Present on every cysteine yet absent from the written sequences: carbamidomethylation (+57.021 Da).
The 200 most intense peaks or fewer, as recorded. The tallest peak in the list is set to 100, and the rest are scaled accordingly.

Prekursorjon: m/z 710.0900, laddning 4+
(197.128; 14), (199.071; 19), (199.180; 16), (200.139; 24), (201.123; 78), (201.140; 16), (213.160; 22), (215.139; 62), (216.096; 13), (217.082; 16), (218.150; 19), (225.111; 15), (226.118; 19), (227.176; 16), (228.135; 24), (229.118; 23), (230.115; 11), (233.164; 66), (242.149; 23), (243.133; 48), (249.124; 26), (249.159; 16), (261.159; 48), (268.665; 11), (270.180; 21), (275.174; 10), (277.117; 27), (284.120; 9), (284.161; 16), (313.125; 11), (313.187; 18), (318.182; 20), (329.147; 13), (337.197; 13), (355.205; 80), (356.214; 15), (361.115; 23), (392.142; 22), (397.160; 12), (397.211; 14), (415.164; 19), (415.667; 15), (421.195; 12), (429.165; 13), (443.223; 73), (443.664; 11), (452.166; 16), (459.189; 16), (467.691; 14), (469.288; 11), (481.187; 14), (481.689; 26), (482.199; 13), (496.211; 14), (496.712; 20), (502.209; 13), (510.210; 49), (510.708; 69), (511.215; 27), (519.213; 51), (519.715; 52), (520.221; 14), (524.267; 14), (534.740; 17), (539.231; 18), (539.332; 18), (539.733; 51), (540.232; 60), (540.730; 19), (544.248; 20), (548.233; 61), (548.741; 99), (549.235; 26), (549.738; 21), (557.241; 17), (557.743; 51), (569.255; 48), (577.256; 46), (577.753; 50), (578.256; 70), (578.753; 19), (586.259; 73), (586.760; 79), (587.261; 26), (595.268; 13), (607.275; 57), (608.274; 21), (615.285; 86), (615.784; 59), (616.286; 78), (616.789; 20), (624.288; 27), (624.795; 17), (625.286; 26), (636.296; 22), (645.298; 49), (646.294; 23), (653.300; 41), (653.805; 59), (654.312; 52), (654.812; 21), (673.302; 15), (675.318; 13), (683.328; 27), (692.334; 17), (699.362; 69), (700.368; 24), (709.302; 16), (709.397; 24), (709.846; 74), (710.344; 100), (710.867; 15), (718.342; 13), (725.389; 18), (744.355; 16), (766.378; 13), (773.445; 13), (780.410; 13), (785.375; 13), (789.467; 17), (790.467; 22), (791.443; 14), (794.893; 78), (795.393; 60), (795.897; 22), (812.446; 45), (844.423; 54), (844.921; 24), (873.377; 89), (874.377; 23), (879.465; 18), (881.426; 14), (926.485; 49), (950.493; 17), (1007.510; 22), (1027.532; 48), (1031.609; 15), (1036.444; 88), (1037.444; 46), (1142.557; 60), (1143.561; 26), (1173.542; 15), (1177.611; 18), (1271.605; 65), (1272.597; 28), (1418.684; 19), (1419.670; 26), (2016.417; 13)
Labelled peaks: {"873.377": "b8", "1036.444": "b9", "355.205": "y3", "794.893": "y14++", "201.123": "y2-NH3", "709.846": "precursor++++", "699.362": "y6", "1271.605": "y11", "1142.557": "y10", "795.393": "y14++ M+1", "844.423": "y15++", "645.298": "a6", "926.485": "y8", "1027.532": "y9", "1037.444": "b9 M+1", "812.446": "y7", "1143.561": "y10 M+1", "200.139": "y2-H2O", "844.921": "y15++ M+1", "700.368": "y6 M+1", "874.377": "b8 M+1", "361.115": "int EAC", "795.897": "y14++ M+2", "392.142": "int FED", "636.296": "y11++", "270.180": "int LVG", "318.182": "int GLF", "218.150": "y2", "1418.684": "b13", "313.187": "b3", "539.332": "y5", "673.302": "b6", "766.378": "y13++", "337.197": "y3-H2O", "329.147": "int QEA"}
Possible sequences: {"ALQEACEAYLVGLFEDTNLCAIHAK with an M+1 precursor": 0.90}
Mods: only the fixed ones | Calculated monoisotopic mass: 2835.3572 Da | Matched intensity: 30% | Backbone bonds with an ion: 17 of 24 | Taxon: Homo sapiens | Measured neutral mass: 2836.331 Da (M+1 peak) | Stretches of unproven order: A1-Q3, E4-C6, E7-A8, A21-I22, A24-K25

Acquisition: Derived from Homo sapiens. Experimental condition: material: cultured cells; medium: RPMI 1640 with 10% fetal calf serum. The spectra were recorded with HCD fragmentation.